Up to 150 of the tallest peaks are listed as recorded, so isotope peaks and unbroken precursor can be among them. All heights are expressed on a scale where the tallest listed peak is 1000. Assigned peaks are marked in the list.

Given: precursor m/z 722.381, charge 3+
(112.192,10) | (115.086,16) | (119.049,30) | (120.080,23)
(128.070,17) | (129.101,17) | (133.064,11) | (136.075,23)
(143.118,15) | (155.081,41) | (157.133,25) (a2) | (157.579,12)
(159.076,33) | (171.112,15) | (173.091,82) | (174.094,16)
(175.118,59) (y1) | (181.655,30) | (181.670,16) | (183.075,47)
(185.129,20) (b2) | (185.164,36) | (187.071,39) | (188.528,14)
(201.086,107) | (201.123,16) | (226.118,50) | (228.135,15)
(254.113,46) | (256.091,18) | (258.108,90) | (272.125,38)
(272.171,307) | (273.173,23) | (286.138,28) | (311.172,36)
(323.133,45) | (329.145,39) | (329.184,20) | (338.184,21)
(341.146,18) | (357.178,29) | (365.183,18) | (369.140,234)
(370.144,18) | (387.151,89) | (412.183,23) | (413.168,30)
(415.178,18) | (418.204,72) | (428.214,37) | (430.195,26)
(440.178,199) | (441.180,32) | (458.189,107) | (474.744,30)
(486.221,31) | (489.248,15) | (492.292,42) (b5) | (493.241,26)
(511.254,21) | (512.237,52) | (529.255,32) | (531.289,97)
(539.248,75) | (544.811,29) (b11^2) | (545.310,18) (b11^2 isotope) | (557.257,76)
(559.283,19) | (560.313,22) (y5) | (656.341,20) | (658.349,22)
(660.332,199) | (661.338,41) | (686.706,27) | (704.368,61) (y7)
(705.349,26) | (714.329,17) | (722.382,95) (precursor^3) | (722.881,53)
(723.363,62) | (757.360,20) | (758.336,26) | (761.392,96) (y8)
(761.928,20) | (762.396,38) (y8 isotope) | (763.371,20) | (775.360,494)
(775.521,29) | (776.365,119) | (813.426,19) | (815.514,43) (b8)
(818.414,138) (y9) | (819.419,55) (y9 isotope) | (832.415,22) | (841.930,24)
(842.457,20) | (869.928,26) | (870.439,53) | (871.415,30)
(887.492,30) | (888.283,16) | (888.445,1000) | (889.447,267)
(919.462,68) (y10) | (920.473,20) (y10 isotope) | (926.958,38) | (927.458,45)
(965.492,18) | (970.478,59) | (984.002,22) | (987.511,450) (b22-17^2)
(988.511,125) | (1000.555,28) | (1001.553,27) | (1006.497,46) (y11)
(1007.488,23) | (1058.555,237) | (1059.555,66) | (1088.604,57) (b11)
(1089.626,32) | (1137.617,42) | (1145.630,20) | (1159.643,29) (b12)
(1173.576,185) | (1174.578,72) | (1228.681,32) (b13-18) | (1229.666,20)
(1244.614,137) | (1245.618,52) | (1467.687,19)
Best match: ALLGHPLISADASTGGGSNALSR (99%)
Mods: none; Calculated monoisotopic mass: 2164.1236 Da; Share of listed intensity explained: 17%; Backbone bonds with an ion: 11 of 22; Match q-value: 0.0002; Protein: PE family protein PE12 (PE12, L7N693); Position in protein: 109-131; Residues the ladder does not order: A1-L2, L3-H5, P6-I8, S9-D11, G17-S18, N19-S22
Likely co-fragmented peptide: EAADAVLDEINER (2+), giving b2 201.086, b3 272.125, b4 387.151, y3 418.204, b5 458.189, y4 531.289, b6 557.257, y5 660.332, y6 775.360, y7 888.445, y9 1058.555, y10 1173.576, y11 1244.614

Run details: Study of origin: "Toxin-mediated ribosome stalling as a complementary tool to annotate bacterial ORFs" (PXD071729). Biological source: Mycobacterium tuberculosis H37Rv. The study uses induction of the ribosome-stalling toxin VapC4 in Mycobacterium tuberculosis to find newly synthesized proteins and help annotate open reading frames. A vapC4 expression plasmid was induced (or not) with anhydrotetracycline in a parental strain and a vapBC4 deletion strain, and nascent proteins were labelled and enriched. The proteins were cleaved with trypsin. MS used: Orbitrap Eclipse.